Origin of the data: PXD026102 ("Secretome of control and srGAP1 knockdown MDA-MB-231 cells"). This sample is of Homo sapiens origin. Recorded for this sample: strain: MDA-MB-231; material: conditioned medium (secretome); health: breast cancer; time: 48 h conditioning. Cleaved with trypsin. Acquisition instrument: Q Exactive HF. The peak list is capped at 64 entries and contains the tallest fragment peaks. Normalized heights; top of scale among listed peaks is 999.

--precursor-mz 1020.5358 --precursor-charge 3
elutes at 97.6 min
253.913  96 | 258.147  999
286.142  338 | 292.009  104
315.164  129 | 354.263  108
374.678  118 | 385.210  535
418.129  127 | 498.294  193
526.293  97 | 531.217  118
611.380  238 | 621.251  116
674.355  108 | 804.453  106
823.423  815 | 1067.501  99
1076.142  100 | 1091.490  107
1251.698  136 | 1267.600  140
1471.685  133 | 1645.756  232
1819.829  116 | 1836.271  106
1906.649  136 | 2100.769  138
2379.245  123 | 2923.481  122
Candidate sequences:
1) (cam)-DLVILLYETALLSSGFSLEDPQTHANR	30%
2) D(cam)LVILLYETALLSSGFSLEDPQTHANR	10%
Positional isomers that this scan does not fully resolve.
Observed mass: 3058.586 Da
Annotated peaks, taking the likeliest candidate: 823.423 (y(7)); 1067.501 (y(9) +ED); 1267.600 (y(11) +SL); 1471.685 (y(13) +GF); 1645.756 (y(15) +SS); 286.142 (b(2) +(cam)-DL); 385.210 (b(3) +V); 498.294 (b(4) +I); 611.380 (b(5) +L); 258.147 (a(2))